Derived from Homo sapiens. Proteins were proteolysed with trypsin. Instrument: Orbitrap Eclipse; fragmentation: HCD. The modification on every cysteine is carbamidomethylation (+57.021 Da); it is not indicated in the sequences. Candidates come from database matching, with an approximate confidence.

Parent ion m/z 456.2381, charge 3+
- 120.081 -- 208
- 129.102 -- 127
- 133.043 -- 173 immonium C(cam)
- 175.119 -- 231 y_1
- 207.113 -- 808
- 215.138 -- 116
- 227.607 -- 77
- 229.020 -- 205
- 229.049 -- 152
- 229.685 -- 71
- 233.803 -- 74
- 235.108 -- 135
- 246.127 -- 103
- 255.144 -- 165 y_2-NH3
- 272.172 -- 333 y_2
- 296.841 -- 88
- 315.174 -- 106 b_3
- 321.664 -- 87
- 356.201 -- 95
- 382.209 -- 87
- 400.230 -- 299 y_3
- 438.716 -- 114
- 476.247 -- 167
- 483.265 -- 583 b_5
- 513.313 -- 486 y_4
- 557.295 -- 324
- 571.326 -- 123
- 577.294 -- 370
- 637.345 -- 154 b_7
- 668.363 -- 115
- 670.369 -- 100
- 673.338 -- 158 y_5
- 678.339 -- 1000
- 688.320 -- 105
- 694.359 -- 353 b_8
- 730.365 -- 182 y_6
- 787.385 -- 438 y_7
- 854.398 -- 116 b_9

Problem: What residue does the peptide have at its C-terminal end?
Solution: R (arginine).

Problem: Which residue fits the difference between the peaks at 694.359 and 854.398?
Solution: The separation is 160.039, consistent with cysteine (C) with carbamidomethylation at residue mass 160.031.

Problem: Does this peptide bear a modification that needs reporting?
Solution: Nope.

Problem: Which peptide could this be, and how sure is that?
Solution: GTRPAPGGCIQPR
Chance of being right: 0.99
Close rivals: nothing close

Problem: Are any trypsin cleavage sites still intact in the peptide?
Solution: The peptide contains none.

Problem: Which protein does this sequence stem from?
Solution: Calcium/calmodulin-dependent protein kinase kinase 2 (CAMKK2, Q96RR4), residues 215 to 227.

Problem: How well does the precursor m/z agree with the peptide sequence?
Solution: The calculated m/z is 456.2385, so the error is -0.8 ppm.

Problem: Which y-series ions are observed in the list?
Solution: y1, y2, y3, y4, y5, y6 and y7.